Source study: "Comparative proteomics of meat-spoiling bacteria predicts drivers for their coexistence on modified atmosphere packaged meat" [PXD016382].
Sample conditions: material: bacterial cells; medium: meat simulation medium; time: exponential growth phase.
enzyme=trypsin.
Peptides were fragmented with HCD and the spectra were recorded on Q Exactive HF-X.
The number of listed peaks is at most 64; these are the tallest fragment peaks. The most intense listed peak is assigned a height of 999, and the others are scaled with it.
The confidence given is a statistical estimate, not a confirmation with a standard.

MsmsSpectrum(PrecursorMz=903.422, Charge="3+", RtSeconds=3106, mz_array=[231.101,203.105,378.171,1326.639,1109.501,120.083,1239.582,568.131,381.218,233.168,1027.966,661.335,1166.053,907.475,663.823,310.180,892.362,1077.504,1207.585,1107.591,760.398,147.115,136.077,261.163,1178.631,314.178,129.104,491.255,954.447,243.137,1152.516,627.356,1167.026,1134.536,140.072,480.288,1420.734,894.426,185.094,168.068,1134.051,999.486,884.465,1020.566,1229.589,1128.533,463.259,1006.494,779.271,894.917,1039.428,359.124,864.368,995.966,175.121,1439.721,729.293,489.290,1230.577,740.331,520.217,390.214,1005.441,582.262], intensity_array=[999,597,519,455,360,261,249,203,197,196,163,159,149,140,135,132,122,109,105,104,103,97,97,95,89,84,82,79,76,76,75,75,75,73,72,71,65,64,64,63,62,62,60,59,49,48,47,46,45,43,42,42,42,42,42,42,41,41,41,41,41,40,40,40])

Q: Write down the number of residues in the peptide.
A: Residue count: 22.

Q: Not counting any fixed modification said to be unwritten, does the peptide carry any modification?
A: Yes, namely oxidation on M6.

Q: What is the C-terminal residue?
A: It is lysine (K).

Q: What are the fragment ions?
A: 147.115 = y1, 310.180 = y2, 381.218 = y3, 480.288 = y4, 627.356 = y5, 884.465 = y7, 999.486 = y8, 1128.533 = y9, 1229.589 = y10, 1326.639 = y11, 663.823 = y11++, 1439.721 = y12, 954.447 = y16++, 1027.966 = y17++, 1109.501 = y18++, 1239.582 = y20++, 231.101 = b2, 378.171 = b3, 491.255 = b4, 740.331 = b12++, 129.104 = y1-H2O, 463.259 = y4-NH3, 995.966 = y17-CH4SO++, 1077.504 = y18-CH4SO++, 1207.585 = y20-CH4SO++, 1230.577 = y20-H2O++, 203.105 = a2, 233.168 = internal FL-CO, 261.163 = internal FL, 120.083 = imm F, 136.077 = imm Y

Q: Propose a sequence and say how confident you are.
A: TEFLYM(ox)ESDHLPTEDEQFVAYK (prob. 99%)
Apparently also in the isolation window: IEAAGGQASLFVGDVQSR (2+), giving 175.121 = y1, 243.137 = b2, 314.178 = b3, 390.214 = y3, 661.335 = y6, 907.475 = y8, 1020.566 = y9, 1107.591 = y10, 1178.631 = y11, 1420.734 = y14